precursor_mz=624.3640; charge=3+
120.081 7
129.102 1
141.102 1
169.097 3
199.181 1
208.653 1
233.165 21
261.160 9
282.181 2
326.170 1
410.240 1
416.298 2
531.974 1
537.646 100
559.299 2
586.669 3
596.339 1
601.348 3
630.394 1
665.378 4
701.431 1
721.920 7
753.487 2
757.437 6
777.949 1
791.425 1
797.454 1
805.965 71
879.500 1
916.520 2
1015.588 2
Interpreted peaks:
- y3+ +KLR, 416.298
- y3++, 208.653
- y5+ +VD, 630.394
- y6+ +A, 701.431
- y8+ +SQ, 916.520
- y9+ +V, 1015.588
- y11++ +SV, 601.348
- y12++ +Q, 665.378
- y13++ +L, 721.920
- y15++ +PA, 805.965
- y15+++, 537.646
- y16++ +F, 879.500
- y16+++, 586.669
- b2+ +LF, 261.160
- y15-NH3++, 797.454
- a2+, 233.165
- int(PA-CO), 141.102
- int(PA), 169.097
- int(PAL), 282.181
- int(PALQ), 410.240
- int(PALQSV), 596.339
- F immonium, 120.081
ID: LFPALQSVVSQAVDKLR
Confidence: firm
Molecular formula: C85H143N23O24; Mass error: +1.4 ppm; Measured neutral mass: 1870.070 Da

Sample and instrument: Conditions of this sample: run type: standard. The data were collected using HCD fragmentation. Source: synthetic peptides.